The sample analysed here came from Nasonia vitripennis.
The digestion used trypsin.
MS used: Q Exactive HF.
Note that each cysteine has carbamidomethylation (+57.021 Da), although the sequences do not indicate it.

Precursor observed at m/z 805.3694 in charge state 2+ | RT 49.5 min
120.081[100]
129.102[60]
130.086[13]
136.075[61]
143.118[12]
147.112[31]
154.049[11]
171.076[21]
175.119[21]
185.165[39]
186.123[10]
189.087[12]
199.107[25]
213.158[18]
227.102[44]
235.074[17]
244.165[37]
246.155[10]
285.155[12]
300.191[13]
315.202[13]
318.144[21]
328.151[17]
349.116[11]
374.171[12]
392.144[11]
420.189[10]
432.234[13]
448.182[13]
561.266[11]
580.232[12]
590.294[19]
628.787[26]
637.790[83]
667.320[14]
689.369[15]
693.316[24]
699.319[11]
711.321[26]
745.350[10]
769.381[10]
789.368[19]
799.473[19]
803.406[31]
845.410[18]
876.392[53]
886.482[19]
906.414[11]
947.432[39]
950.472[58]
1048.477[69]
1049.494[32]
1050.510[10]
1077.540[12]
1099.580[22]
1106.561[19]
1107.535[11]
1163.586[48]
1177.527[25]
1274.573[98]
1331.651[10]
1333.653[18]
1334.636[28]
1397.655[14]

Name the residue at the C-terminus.
That is arginine (R).

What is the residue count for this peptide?
The peptide has 14 residues.

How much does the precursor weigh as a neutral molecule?
1608.724 Da, which is the difference m/z − 1.00728 multiplied by 2.

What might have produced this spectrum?
STFPETASNNEWAR, probability 99%

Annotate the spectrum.
120.081 -> F immonium; 171.076 -> b2-H2O; 175.119 -> y1; 189.087 -> b2; 246.155 -> y2; 318.144 -> b3-H2O; 328.151 -> int. PET; 374.171 -> int. FPE; 432.234 -> y3; 628.787 -> y11-H2O(2+); 637.790 -> y11(2+); 711.321 -> y12(2+); 789.368 -> y6; 876.392 -> y7; 947.432 -> y8; 1048.477 -> y9; 1177.527 -> y10; 1274.573 -> y11
Probable co-eluting peptide: IVSM[+15.9949]GGVFNVQM[+15.9949]APK (2+, m/z 805.41): 147.112 -> y1; 213.158 -> b2; 244.165 -> y2; 300.191 -> b3; 315.202 -> y3; 561.266 -> b6; 590.294 -> y5; 803.406 -> y7; 950.472 -> y8; 1106.561 -> y10; 1163.586 -> y11; 1397.655 -> y13